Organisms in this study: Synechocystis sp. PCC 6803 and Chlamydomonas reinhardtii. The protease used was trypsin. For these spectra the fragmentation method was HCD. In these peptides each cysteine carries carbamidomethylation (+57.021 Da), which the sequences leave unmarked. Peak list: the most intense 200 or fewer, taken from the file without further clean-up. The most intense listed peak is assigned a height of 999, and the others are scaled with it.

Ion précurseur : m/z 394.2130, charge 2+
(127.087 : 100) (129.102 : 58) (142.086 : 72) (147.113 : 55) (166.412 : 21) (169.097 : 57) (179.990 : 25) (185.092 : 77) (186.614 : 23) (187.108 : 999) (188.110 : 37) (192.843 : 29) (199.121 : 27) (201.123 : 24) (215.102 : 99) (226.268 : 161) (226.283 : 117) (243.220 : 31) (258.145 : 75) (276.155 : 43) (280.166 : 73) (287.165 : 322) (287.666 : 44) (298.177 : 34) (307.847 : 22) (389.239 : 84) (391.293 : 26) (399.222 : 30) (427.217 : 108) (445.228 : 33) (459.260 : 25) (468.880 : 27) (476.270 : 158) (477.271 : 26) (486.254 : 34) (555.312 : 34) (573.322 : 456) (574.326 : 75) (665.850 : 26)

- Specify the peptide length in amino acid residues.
  A total of 7 residues.

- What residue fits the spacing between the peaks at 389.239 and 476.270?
  That is a gap of 87.031, so it matches serine (S) (residue mass 87.032).

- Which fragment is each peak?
  129.10: y1-H2O
147.11: y1
185.09: internal-PS
187.11: a2
188.11: a2 iso1
201.12: internal-SL
215.10: b2
258.15: y2-H2O
276.16: y2
280.17: internal-PSL-H2O
287.17: y5^2
287.67: y5^2 iso1
298.18: internal-PSL
389.24: y3
427.22: internal-PSLE
476.27: y4
477.27: y4 iso1
555.31: y5-H2O
573.32: y5
574.33: y5 iso1

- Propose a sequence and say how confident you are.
    DVPSLEK (0.99)

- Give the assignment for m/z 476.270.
  The signal at m/z 476.270 is annotated y4: the last 4 residues (SLEK), charge 1+.